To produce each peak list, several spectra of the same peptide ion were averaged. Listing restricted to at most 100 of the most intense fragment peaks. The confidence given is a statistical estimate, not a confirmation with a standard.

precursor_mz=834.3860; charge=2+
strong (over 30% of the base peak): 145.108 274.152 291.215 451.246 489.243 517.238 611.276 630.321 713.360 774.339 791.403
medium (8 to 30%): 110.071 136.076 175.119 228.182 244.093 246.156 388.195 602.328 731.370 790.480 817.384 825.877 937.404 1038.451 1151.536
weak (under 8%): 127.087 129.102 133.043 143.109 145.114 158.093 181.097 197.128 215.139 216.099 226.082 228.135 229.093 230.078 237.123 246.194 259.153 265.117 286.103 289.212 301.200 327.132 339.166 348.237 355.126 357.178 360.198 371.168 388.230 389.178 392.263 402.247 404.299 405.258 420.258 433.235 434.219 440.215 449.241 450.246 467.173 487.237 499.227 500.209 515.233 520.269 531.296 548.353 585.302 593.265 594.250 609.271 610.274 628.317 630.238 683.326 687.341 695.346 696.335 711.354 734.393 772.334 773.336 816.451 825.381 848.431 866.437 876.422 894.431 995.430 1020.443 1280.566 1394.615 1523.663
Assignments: 291.22 [y(1)] | 451.25 [y(2)] | 611.28 [y(3)] | 774.34 [y(4)] | 937.40 [y(5)] | 1038.45 [y(6)] | 1151.54 [y(7)] | 1394.62 [y(9)] | 274.15 [b(1)] | 388.20 [b(2)] | 517.24 [b(3)] | 630.32 [b(4)] | 731.37 [b(5)] | 894.43 [b(6)] | 433.24 [y(2)-H2O] | 434.22 [y(2)-NH3] | 593.27 [y(3)-H2O] | 594.25 [y(3)-NH3] | 1020.44 [y(6)-H2O] | 371.17 [b(2)-NH3] | 499.23 [b(3)-H2O] | 500.21 [b(3)-NH3] | 713.36 [b(5)-H2O] | 876.42 [b(6)-H2O] | 246.16 [a(1)] | 360.20 [a(2)] | 489.24 [a(3)] | 602.33 [a(4)] | 866.44 [a(6)] | 825.38 [p-H2O++] | 825.88 [p-NH3++] | 197.13 [internal LT-H2O] | 215.14 [internal LT] | 216.10 [internal NE-CO] | 226.08 [internal NE-H2O] | 237.12 [internal TY-CO] | 244.09 [internal NE] | 265.12 [internal TY] | 327.13 [internal YY] | 339.17 [internal NEL-H2O] | 357.18 [internal NEL] | 133.04 [immonium C(cam)] | 136.08 [immonium Y] | 145.11 [intact tag]
Proposed peptides: {"[iTRAQ4plex]-ENELTYYC[Carbamidomethyl]C[Carbamidomethyl]K[iTRAQ4plex]": 0.99}
Modifications: an iTRAQ 4-plex tag on the N-terminus, carbamidomethylation on C8, carbamidomethylation on C9 and an iTRAQ 4-plex tag on K10 | Calculated mass: 1666.7575 Da | Matched intensity: 75% | Residues the ladder does not order: none

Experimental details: Sample source (organism): Plasmodium falciparum. Fragmentation | HCD.